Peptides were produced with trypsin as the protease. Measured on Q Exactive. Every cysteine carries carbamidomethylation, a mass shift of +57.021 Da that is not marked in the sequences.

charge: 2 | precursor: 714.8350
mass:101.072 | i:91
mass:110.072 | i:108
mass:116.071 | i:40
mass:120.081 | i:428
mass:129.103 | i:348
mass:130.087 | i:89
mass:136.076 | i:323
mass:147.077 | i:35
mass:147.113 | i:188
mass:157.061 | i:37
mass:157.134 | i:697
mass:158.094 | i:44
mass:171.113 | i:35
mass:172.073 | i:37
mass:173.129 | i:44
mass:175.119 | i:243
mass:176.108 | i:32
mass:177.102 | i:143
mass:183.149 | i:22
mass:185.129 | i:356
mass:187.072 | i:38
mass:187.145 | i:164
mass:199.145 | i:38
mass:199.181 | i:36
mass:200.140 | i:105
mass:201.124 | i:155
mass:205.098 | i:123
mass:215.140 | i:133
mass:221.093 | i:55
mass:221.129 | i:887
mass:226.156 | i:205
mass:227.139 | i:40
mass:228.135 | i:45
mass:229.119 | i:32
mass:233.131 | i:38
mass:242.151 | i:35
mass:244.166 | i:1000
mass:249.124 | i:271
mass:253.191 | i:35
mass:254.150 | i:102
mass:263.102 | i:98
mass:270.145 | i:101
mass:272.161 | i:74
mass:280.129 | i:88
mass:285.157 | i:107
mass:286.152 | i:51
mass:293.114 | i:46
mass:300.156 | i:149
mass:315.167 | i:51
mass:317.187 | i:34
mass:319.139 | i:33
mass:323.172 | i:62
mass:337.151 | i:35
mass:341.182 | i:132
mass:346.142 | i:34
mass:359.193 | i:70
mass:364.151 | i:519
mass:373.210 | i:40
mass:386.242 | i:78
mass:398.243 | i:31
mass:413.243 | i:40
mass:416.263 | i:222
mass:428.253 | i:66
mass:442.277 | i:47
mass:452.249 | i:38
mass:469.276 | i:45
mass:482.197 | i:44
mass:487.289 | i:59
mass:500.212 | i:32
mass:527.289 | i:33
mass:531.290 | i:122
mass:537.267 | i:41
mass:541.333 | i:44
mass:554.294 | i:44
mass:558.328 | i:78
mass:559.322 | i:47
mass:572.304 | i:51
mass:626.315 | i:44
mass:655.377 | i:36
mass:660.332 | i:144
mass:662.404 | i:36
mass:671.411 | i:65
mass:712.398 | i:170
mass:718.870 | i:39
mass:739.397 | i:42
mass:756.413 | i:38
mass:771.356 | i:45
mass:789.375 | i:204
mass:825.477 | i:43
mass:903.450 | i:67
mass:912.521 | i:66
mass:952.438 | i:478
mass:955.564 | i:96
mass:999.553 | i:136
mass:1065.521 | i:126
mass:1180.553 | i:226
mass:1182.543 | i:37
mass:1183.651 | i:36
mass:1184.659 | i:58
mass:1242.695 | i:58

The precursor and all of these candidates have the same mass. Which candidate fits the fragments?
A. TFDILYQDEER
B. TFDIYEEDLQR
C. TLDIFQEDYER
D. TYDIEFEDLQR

B = TFDIYEEDLQR.

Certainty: 0.99
Assigned peaks: 175.119 (y1+); 416.263 (y3+); 531.290 (y4+); 660.332 (y5+); 789.375 (y6+); 952.438 (y7+); 1065.521 (y8+); 1180.553 (y9+); 249.124 (b2+); 364.151 (b3+); 158.094 (y1-NH3+); 286.152 (y2-NH3+); 346.142 (b3-H2O+); 221.129 (a2+); 101.072 (immonium Q); 120.081 (immonium F); 136.076 (immonium Y)